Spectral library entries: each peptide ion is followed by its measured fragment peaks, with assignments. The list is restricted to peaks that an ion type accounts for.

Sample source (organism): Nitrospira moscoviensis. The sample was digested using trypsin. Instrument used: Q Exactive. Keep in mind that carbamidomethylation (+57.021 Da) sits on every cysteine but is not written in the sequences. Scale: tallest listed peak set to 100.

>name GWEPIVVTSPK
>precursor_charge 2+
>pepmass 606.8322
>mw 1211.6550
x:86.097, abundance:100.0, id:L/I immonium
x:244.107, abundance:64.9, id:b2
x:129.102, abundance:44.9, id:y1-H2O
x:216.112, abundance:35.8, id:a2
x:147.112, abundance:20.3, id:y1
x:102.055, abundance:19.8, id:E immonium
x:531.307, abundance:18.2, id:y5
x:630.377, abundance:14.0, id:y6
x:84.081, abundance:13.3, id:K-NH3 immonium
x:331.197, abundance:12.6, id:y3
x:432.245, abundance:9.7, id:y4
x:84.045, abundance:9.6, id:E-H2O immonium
x:244.165, abundance:9.2, id:y2
x:310.210, abundance:8.8, id:int PIV
x:130.086, abundance:7.7, id:y1-NH3
//
Est. probability: 99%

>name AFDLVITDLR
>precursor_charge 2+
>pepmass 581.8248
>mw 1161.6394
x:288.201, abundance:100.0, id:y2
x:86.097, abundance:84.9, id:L/I immonium
x:334.138, abundance:80.3, id:b3
x:191.117, abundance:73.8, id:a2
x:120.080, abundance:67.0, id:F immonium
x:617.359, abundance:50.5, id:y5
x:716.426, abundance:39.5, id:y6
x:219.112, abundance:35.9, id:b2
x:944.534, abundance:26.2, id:y8
x:175.118, abundance:22.9, id:y1
x:263.101, abundance:17.6, id:int FD
x:829.508, abundance:14.3, id:y7
x:201.123, abundance:13.6, id:int DL-CO
x:229.117, abundance:12.4, id:int DL
x:504.273, abundance:10.9, id:y4
x:419.227, abundance:9.2, id:a4
x:328.186, abundance:8.9, id:int DLV
x:271.175, abundance:7.2, id:y2-NH3
x:447.221, abundance:7.0, id:b4
x:185.163, abundance:5.6, id:int LV-CO
x:403.230, abundance:5.1, id:y3
x:213.158, abundance:5.0, id:int LV
x:235.106, abundance:4.8, id:int FD-CO
x:158.092, abundance:4.5, id:y1-NH3
x:376.184, abundance:4.5, id:int FDL
x:215.137, abundance:4.3, id:int IT
x:487.248, abundance:4.3, id:y4-NH3
x:330.166, abundance:3.7, id:int ITD
x:306.143, abundance:3.2, id:a3
x:197.127, abundance:2.8, id:int IT-H2O
x:112.087, abundance:2.2, id:R-NH3 immonium
//
Est. probability: 99%

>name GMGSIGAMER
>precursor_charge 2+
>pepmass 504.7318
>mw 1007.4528
x:563.258, abundance:100.0, id:y5
x:86.097, abundance:94.8, id:L/I immonium
x:161.074, abundance:67.9, id:a2
x:820.395, abundance:59.7, id:y8
x:175.118, abundance:43.4, id:y1
x:189.068, abundance:41.7, id:b2
x:676.343, abundance:31.1, id:y6
x:104.053, abundance:25.5, id:M immonium
x:201.123, abundance:15.0, id:int SI
x:84.045, abundance:14.8, id:E-H2O immonium
x:246.091, abundance:11.2, id:b3
x:173.128, abundance:10.1, id:int SI-CO
x:258.144, abundance:9.9, id:int GSI
x:763.367, abundance:9.9, id:y7
x:315.111, abundance:9.8, id:b4-H2O
x:240.133, abundance:9.0, id:int GSI-H2O
x:145.060, abundance:8.4, id:int GS
x:158.092, abundance:7.1, id:y1-NH3
x:418.170, abundance:7.0, id:y3-NH3
x:261.089, abundance:6.9, id:int ME
x:435.201, abundance:6.8, id:y3
x:112.087, abundance:6.7, id:R-NH3 immonium
x:333.122, abundance:6.6, id:b4
x:102.055, abundance:6.4, id:E immonium
x:287.136, abundance:6.2, id:y2-NH3
x:242.148, abundance:5.4, id:int IGA
x:802.380, abundance:5.4, id:y8-H2O
//
Est. probability: 99%

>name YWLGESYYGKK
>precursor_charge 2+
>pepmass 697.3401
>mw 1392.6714
x:136.075, abundance:100.0, id:Y immonium
x:129.102, abundance:58.1, id:y1-H2O
x:322.153, abundance:55.7, id:a2
x:1044.527, abundance:42.8, id:y9
x:350.148, abundance:38.9, id:b2
x:931.442, abundance:33.0, id:y8
x:147.112, abundance:24.5, id:y1
x:159.091, abundance:20.8, id:W immonium
x:332.228, abundance:14.9, id:y3
x:495.289, abundance:12.9, id:y4
x:745.374, abundance:11.5, id:y6
x:130.085, abundance:11.5, id:y1-NH3
x:349.185, abundance:8.4, id:int YGK
//
Est. probability: 98%